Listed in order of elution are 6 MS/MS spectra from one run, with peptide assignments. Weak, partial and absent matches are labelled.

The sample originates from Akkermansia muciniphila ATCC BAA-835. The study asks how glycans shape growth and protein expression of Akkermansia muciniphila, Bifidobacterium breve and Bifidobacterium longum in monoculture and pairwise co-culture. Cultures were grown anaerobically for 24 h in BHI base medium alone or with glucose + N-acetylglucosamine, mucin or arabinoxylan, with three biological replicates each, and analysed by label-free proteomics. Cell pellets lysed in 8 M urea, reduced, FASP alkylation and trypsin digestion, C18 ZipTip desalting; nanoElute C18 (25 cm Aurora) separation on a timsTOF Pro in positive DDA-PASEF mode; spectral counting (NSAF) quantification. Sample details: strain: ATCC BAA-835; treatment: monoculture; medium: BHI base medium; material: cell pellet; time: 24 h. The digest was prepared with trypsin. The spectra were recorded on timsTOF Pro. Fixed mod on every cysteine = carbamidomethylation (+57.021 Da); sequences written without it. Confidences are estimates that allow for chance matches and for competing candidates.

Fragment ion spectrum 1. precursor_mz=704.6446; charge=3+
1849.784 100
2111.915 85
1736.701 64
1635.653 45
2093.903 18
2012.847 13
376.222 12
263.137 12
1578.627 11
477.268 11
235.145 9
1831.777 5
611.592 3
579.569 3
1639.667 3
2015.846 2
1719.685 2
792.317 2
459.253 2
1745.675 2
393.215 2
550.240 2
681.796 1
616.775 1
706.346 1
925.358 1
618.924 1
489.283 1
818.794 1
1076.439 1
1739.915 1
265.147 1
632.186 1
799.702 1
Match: VYLTGGCERPGEQDCTNR
Assignment confidence: 90%
Other possibilities: -
Chemical formula: C84H134N28O32S2
Precursor error: -1.9 ppm
Matched intensity: 90%
Backbone bonds with an ion: 8 of 17
Neutral mass: 2110.912 Da
Order taken from the database: G6-E8, P10-D14, C15-R18
Peak identities: 550.24 y4; 1076.44 y9; 616.78 y10++; 1578.63 y13; 1635.65 y14; 1736.70 y15; 579.57 y15+++; 1849.78 y16; 2012.85 y17; 263.14 b2; 376.22 b3; 477.27 b4; 1719.69 y15-NH3; 1831.78 y16-H2O; 459.25 b4-H2O; 235.15 a2; 2111.92 p

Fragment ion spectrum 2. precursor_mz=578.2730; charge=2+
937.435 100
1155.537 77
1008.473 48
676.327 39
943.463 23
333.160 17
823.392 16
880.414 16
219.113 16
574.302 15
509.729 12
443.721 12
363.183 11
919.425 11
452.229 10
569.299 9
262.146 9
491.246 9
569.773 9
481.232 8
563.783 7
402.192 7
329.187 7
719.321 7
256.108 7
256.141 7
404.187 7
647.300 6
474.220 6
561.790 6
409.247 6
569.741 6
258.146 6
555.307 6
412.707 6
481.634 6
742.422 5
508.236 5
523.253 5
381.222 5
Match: FAGGFGQQTDK
Assignment confidence: 99%
Other possibilities: -
Chemical formula: C51H74N14O17
Precursor error: -3.6 ppm
Matched intensity: 63%
Backbone bonds with an ion: 7 of 10
Neutral mass: 1154.531 Da
Order taken from the database: G6-Q7, T9-K11
Peak identities: 363.18 y3; 491.25 y4; 676.33 y6; 823.39 y7; 880.41 y8; 937.44 y9; 1008.47 y10; 219.11 b2; 333.16 b4; 474.22 y4-NH3; 919.43 y9-H2O; 647.30 b7-H2O; 1155.54 p

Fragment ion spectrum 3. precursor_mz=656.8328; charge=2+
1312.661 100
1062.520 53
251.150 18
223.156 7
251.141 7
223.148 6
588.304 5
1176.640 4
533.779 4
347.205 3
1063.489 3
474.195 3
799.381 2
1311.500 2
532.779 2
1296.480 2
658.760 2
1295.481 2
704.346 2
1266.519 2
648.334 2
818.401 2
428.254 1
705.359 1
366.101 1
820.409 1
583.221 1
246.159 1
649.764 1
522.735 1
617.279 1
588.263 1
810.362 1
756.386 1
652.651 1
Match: HLPFNDLETAR
Assignment confidence: 99%
Other possibilities: -
Chemical formula: C58H89N17O18
Precursor error: -4.6 ppm
Matched intensity: 78%
Backbone bonds with an ion: 5 of 10
Neutral mass: 1311.651 Da
Order taken from the database: P3-F4, N5-E8, A10-R11
Peak identities: 246.16 y2; 347.21 y3; 818.40 y7; 1062.52 y9; 588.30 y10++; 251.15 b2; 820.41 b7-NH3; 223.16 a2; 1312.66 p; 474.20 int. PFND

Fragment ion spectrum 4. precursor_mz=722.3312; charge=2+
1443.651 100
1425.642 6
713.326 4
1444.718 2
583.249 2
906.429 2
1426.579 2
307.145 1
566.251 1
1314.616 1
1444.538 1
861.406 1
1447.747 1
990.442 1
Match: EALDRFEEFCK
Assignment confidence: 90%
Other possibilities: -
Chemical formula: C63H94N16O21S
Precursor error: -1.5 ppm
Matched intensity: 88%
Backbone bonds with an ion: 4 of 10
Neutral mass: 1442.648 Da
Order taken from the database: A2-E7, C10-K11
Peak identities: 307.15 y2; 583.25 y4; 1314.62 y10; 861.41 b7; 990.44 b8; 713.33 p-H2O++; 1443.65 p

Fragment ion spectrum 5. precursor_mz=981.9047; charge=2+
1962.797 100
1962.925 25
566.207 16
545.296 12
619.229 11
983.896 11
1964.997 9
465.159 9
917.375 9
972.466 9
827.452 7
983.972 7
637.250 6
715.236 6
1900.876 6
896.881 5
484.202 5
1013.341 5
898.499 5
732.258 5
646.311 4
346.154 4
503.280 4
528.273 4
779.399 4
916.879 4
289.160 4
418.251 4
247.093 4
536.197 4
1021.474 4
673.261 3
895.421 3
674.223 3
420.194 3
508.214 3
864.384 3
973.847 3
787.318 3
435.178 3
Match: M[Oxidation]WMTADEMGDAYQELR
Assignment confidence: 50%
Other possibilities: MWM[Oxidation]TADEMGDAYQELR (35%)
Same sequence; the site is what is uncertain.
Neutral mass: 1961.795 Da
Peak identities under the best match: 545.30 y4; 779.40 y6; 465.16 b3; 566.21 b4; 637.25 b5; 528.27 y4-NH3; 619.23 b5-H2O; 1962.80 p

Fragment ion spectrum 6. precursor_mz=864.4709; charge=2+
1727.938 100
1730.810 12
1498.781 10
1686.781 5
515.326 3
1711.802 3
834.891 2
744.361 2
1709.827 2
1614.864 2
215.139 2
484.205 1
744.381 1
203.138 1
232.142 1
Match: IKDCGGIDLQILGIGR
Assignment confidence: 90%
Other possibilities: -
Chemical formula: C74H130N22O23S
Precursor error: -7.4 ppm
Matched intensity: 73%
Backbone bonds with an ion: 4 of 15
Neutral mass: 1726.927 Da
Order taken from the database: K2-I7, D8-I11, L12-I14, G15-R16
Peak identities: 232.14 y2; 515.33 y5; 1614.86 y15; 744.36 b7; 1727.94 p